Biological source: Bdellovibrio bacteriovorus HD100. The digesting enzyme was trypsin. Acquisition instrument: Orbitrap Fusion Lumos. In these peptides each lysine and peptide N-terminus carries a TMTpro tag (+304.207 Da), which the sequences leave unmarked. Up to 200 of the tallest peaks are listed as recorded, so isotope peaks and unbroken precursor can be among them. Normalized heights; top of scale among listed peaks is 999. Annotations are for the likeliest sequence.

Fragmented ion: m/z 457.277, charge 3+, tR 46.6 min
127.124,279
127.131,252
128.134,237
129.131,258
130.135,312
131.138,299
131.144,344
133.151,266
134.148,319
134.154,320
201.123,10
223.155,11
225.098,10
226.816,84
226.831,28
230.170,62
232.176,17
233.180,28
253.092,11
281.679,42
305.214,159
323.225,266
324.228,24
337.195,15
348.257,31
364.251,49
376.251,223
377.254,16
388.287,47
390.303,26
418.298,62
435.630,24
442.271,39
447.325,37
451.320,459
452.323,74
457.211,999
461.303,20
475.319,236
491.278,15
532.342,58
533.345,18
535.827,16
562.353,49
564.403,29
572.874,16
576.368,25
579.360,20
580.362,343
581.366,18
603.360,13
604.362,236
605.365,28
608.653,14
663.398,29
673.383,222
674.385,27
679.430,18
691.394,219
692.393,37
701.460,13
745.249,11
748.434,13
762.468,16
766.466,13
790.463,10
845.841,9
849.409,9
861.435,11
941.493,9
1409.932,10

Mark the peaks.
y1 +K = 451.320; y2 +E = 580.362; y3 +V = 679.430; y4 +S = 766.466; b1 +A = 376.251; b2 +V = 475.319; b3 +E = 604.362; b4 +S = 691.394; b5 +V = 790.463; y2-H2O = 562.353; y2-H2O^2 = 281.679; b4-H2O = 673.383; a1 = 348.257; a2 = 447.325; a3 = 576.368; a4 = 663.398; a5 = 762.468; whole tag = 305.214; reporter ion = 127.124; reporter ion = 127.131; reporter ion = 128.134; reporter ion = 129.131; reporter ion = 130.135; reporter ion = 131.138; reporter ion = 131.144; reporter ion = 133.151; reporter ion = 134.148; reporter ion = 134.154; b1 M+1 = 377.254; y1 M+1 = 452.323; y2 M+1 = 581.366; b3 M+1 = 605.365; b4-H2O M+1 = 674.385; b4 M+1 = 692.393

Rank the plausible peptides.
#1 AVESVEK (confidence 98%)

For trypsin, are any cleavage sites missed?
It has none.